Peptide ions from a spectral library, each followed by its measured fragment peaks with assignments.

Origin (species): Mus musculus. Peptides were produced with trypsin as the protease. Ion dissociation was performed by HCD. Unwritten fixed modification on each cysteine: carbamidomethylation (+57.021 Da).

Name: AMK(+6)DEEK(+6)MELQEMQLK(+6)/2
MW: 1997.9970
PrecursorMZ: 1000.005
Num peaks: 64
101.071 94 imm Q
104.053 67 imm M
127.087 208
129.102 112
135.122 999 y1-H2O+
136.106 71 y1-NH3+
153.133 171 y1+
171.076 101
175.090 129 a2+
175.119 64
226.119 58
232.139 72
242.149 83 LQ internal
250.149 64 K(+6)D internal
258.109 61 QE internal
260.106 101 MQ internal
266.163 61 MK(+6) internal
266.217 275 y2+
300.118 94
376.265 101 y3-H2O+
377.248 160 y3-NH3+
389.149 62 QEM internal
394.275 126 y3+
434.216 72 b4-H2O+
452.227 247 b4+
474.230 86
490.223 57
508.235 84 K(+6)DEE internal
525.316 248 y4+
581.269 170 b5+
654.357 145 y5+
710.310 168 b6+
737.849 104 b12++
765.384 108 y6-NH3+
779.379 123
782.416 144 y6+
803.368 55 b13++
811.886 62
831.913 69 y13++
844.426 109 b7+
867.400 98 b14++
895.503 184 y7+
898.966 243 y14++
928.432 89
928.771 77
943.950 58
944.467 60
957.451 87 b8-H2O+
964.486 74 y15++
975.466 109 b8+
990.998 71 p-H2O++
991.499 124 p-NH3++
1024.548 167 y8+
1077.536 71
1104.512 115 b9+
1155.584 301 y9+
1217.592 98 b10+
1289.697 166 y10+
1345.653 86 b11+
1392.152 62
1418.741 89 y11+
1474.685 58 b12+
1547.778 84 y12+
1662.809 103 y13+
Posterior probability: 99%